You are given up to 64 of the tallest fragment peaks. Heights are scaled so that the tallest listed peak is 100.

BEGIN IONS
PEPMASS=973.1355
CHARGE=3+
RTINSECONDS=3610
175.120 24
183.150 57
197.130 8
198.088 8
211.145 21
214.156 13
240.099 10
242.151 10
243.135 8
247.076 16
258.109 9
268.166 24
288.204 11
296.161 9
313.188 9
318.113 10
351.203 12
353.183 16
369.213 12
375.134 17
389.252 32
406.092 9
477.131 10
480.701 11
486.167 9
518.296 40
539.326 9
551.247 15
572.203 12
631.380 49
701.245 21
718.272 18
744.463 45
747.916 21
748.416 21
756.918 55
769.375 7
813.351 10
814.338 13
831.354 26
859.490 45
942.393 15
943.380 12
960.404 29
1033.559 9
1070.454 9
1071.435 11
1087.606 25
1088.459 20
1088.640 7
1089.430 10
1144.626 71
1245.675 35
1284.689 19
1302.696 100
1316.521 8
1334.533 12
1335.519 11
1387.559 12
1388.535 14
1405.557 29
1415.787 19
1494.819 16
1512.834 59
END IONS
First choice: none found
Neutral mass: 2916.385 Da

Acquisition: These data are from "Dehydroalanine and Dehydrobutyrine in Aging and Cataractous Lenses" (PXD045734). The analysed material came from Homo sapiens. Lens regions homogenized and split into water-soluble, urea-soluble and urea-insoluble fractions; reduced, alkylated, trypsin-digested, STAGE-tip cleaned; nanoLC C18 90-min gradient, Q Exactive Plus, data-dependent HCD MS/MS. Sample conditions: material: lens fiber cells; extract: urea-insoluble fraction; lens region: outer nucleus. The protease used was trypsin. Fragmentation was done with HCD.